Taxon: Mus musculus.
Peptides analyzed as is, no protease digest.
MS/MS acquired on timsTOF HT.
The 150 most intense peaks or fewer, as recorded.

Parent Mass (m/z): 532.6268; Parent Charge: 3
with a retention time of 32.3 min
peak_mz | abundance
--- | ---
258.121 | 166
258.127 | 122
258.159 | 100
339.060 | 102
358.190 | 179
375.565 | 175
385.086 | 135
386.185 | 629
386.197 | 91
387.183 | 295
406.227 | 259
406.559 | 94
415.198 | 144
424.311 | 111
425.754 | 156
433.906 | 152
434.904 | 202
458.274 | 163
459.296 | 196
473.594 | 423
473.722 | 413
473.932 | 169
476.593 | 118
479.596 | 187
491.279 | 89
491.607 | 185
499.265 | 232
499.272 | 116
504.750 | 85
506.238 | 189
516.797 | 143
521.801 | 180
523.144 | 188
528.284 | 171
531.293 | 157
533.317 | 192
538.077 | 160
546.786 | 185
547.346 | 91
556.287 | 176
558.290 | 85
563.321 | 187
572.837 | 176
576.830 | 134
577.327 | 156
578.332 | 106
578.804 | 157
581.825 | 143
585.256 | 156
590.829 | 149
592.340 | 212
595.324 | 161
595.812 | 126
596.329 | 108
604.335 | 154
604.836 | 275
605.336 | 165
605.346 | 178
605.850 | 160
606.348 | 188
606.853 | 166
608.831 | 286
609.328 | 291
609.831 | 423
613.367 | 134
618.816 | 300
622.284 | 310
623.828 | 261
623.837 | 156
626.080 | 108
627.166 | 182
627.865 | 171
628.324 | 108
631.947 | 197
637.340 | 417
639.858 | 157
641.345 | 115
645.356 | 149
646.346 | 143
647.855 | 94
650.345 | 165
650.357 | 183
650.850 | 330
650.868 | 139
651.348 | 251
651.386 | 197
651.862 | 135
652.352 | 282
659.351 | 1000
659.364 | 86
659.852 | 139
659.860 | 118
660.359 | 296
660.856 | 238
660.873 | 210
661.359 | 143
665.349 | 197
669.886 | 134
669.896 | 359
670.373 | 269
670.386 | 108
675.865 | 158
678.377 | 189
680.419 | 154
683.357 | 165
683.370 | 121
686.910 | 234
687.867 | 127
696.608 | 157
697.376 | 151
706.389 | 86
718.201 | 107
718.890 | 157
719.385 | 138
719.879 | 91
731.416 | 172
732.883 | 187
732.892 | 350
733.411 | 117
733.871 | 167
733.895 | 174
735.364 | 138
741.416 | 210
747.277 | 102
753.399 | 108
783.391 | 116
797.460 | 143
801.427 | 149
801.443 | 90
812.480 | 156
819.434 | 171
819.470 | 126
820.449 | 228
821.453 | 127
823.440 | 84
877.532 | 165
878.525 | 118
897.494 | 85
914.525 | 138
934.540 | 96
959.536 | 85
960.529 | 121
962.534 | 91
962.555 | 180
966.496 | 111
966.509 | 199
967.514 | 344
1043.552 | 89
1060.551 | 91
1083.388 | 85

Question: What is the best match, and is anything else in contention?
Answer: AWQIGKKGTVM(+15.99)TFL
Match probability: 99%
Could also be: nothing close

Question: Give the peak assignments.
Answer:
258.121 b2
358.190 a3
386.185 b3
499.265 b4
556.287 b5
608.831 b11++
609.328 b11++ M+1
609.831 b11++ M+2
650.345 b12-H2O++
650.850 b12-NH3++
651.348 b12-NH3++ M+1
659.351 b12++
659.852 b12++ M+1
660.873 y12-H2O++
669.886 y12++
670.386 y12++ M+1
732.883 b13++
812.480 b7